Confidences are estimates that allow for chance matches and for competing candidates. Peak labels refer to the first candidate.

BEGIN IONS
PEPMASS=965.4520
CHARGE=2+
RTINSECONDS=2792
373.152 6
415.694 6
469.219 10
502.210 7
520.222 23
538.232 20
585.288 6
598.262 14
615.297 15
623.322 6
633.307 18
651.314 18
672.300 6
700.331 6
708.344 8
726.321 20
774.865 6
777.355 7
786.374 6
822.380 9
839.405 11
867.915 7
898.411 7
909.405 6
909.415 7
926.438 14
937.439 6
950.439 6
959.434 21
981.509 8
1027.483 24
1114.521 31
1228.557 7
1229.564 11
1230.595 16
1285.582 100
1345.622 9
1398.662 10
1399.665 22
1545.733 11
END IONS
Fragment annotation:
y11: 1230.60
y12: 1345.62
b6: 585.29
y9-NH3(2+): 502.21
Best candidate: EAGVEVDPLGDLNTESER
Reliability: 60%
Other possibilities: nothing close
Measured neutral mass: 1928.889 Da

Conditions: Material from Arabidopsis thaliana was analysed. Recorded for this sample: extract: IgG bead affinity purification, in-gel tryptic digest. Protease: trypsin. Instrument | maXis.